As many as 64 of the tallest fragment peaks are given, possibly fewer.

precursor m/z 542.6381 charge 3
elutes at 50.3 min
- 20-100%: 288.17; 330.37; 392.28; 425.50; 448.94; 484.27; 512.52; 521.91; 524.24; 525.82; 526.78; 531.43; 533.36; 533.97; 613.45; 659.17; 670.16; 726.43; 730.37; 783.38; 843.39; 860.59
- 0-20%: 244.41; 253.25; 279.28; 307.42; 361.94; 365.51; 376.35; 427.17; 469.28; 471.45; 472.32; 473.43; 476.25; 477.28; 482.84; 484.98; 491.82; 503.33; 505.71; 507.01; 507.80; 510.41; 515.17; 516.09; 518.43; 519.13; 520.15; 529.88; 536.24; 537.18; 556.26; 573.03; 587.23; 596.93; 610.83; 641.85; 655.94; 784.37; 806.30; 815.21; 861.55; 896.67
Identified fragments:
mz,ion
288.17,y2 +IR
556.26,y4 +MH
613.45,y5 +G
783.38,y6 +K(ac)
392.28,y6++
896.67,y7 +I
448.94,y7++
484.27,y8++ +A
531.43,b3 +(tmt)-ETA
659.17,b4 +Q
730.37,b5 +A
843.39,b6 +I
670.16,b10++
726.43,b11++ +I
503.33,a3
784.37,y6 isotope
First choice: (tmt)-ETAQAIK(ac)GMHIR (secure, 99%)
Monoisotopic mass: 1624.8922 Da
Explained intensity: 43%
Bonds covered: 8 of 11
Measured neutral mass: 1624.892 Da
Order not fixed by the main ion series: E1-A3, M9-H10

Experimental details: The sample analysed here came from Homo sapiens. Proteolysis was carried out with trypsin. These are CID spectra acquired on Orbitrap Fusion. Fragment masses are of low resolution, good to about 0.5 m/z.